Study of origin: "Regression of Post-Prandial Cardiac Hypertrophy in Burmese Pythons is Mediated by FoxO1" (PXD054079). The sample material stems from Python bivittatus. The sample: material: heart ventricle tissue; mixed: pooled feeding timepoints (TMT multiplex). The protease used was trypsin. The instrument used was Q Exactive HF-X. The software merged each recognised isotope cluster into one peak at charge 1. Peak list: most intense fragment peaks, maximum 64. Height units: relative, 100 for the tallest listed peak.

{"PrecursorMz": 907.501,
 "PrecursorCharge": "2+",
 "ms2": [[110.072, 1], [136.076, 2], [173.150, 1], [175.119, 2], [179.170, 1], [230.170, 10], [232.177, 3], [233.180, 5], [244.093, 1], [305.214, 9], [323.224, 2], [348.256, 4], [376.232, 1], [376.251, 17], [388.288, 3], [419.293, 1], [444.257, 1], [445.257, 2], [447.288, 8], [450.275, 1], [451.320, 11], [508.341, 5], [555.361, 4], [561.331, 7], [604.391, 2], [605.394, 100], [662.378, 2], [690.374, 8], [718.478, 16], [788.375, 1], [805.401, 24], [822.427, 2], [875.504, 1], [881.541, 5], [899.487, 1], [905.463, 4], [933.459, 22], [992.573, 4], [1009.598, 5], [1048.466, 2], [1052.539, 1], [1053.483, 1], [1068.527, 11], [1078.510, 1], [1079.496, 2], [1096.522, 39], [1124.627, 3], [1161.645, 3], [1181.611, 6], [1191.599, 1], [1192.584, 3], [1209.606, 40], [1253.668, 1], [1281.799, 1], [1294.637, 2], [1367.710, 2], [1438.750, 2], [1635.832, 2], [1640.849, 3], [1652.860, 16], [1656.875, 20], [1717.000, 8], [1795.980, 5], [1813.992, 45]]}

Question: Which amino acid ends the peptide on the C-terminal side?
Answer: Lysine, written K.

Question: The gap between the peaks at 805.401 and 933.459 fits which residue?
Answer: For a gap of 128.058, the match is glutamine (Q), with residue mass 128.059.

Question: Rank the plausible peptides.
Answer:
1. [+304.2071]-AANEDQYLPGK[+304.2071] [high, 99%]

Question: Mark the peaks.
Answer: {"y1": 451.320, "y2": 508.341, "y3": 605.394, "y4": 718.478, "y5": 881.541, "y6": 1009.598, "y7": 1124.627, "y8": 1253.668, "y9": 1367.710, "y10": 1438.750, "b1": 376.251, "b2": 447.288, "b3": 561.331, "b4": 690.374, "b5": 805.401, "b6": 933.459, "b7": 1096.522, "b8": 1209.606, "y6-NH3": 992.573, "b5-NH3": 788.375, "b7-H2O": 1078.510, "b7-NH3": 1079.496, "b8-H2O": 1191.599, "b8-NH3": 1192.584, "a1": 348.256, "a2": 419.293, "a4": 662.378, "a6": 905.463, "a7": 1068.527, "a8": 1181.611, "prec": 1813.992, "int(NE)": 244.093, "Y immonium": 136.076, "intact tag": 305.214}

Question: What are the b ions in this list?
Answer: b1, b2, b3, b4, b5, b6, b7 and b8.